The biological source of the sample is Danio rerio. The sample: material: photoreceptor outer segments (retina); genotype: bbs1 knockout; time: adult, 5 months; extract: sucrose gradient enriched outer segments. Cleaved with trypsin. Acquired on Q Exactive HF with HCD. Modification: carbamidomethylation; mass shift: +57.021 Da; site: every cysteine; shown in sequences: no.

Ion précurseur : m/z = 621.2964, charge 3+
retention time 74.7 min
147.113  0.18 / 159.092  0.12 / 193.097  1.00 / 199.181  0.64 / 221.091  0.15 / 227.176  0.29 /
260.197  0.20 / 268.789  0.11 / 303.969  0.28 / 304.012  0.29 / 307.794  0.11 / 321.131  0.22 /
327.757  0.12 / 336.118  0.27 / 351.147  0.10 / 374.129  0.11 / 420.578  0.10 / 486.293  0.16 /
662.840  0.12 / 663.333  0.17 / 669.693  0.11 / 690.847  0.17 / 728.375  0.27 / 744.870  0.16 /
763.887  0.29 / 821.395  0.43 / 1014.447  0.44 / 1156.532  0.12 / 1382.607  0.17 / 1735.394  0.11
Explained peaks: 147.11 y1, 193.10 a2, 221.09 b2, 260.20 y2, 336.12 b3, 486.29 y4, 662.84 y10(2+), 728.38 y11(2+), 763.89 y12(2+), 821.40 y13(2+)
Assignment: GYDAMEYYNRIPELK
Confidence: firm
Formula: C84H124N20O26S
Theoretical neutral mass: 1860.8716 Da
Matched intensity: 44%
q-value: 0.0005
Taxon: Danio rerio
Measured neutral mass: 1860.867 Da